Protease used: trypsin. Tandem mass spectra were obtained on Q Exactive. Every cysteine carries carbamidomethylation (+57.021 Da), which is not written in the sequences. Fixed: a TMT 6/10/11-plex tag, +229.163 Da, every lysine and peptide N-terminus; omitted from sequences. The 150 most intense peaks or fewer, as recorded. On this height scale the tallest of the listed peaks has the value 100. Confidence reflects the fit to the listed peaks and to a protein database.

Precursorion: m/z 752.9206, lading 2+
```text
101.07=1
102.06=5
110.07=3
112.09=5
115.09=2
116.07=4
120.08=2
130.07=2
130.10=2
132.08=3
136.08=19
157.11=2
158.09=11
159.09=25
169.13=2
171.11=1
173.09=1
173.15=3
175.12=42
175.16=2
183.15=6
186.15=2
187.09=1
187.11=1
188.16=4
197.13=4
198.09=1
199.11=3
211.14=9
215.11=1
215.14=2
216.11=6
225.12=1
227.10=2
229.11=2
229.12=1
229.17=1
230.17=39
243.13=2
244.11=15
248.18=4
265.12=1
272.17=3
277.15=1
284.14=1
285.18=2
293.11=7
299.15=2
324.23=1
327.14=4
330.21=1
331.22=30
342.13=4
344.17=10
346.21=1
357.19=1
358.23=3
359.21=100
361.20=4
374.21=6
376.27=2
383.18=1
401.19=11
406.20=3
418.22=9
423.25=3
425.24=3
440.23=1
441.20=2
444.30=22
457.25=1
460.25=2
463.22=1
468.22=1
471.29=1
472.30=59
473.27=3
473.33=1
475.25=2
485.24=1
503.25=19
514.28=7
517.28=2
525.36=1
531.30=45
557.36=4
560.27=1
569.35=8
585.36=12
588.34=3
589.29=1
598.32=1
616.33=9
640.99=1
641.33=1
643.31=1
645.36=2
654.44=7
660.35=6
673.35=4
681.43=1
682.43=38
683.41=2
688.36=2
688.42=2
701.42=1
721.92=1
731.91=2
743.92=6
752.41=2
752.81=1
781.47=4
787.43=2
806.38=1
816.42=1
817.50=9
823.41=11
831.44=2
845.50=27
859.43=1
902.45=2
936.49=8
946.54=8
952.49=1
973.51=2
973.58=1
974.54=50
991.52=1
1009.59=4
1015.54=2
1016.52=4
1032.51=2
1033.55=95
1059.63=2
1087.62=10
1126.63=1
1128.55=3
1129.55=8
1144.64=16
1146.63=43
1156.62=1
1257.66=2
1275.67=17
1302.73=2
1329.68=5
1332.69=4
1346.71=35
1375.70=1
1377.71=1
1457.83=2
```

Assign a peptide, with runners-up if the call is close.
{"ELPLYEIGWR": 0.99}

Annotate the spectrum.
b1 359.21, y8 1033.55, b2 472.30, b6 974.54, y4 531.30, y9 1146.63, y1 175.12, whole tag 230.17, b4 682.43, a1 331.22, b5 845.50, immonium W 159.09, a2 444.30, immonium Y 136.08, int. PLYE 503.25, b8 1144.64, int. GW 244.11, y3-NH3 401.19, y6 823.41, y1-NH3 158.09, y2-NH3 344.17, b7 1087.62, int. PLYEI 616.33, y3 418.22, int. LP 211.14, a5 817.50, b3 569.35, y7 936.49, a6 946.54, y4-NH3 514.28, int. YE 293.11, a4 654.44, int. GW-CO 216.11, int. LP-CO 183.15, y5 660.35, int. PLY 374.21, p-H2O++ 743.92, immonium E 102.06, immonium R-NH3 112.09, y2 361.20, y8-NH3 1016.52, int. PLYEIG 673.35, int. LYE 406.20, int. EI 243.13, a7 1059.63, y8-H2O 1015.54, y1-H2O 157.11, int. EI-CO 215.14, y8++ 517.28, y6-NH3 806.38, int. IGW 357.19, int. YEIG 463.22, y5-NH3 643.31, int. EI-H2O 225.12, int. LPL 324.23, b8-H2O 1126.63, int. YE-CO 265.12, int. LY 277.15, int. IG 171.11

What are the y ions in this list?
y1, y2, y3, y4, y5, y6, y7, y8 and y9.

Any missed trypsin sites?
None were missed.

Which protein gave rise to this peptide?
Acetyltransferase (EQ90_03360, A0A2C9TMU4), residues 92 to 101; it is shared, with other genes numbering 13.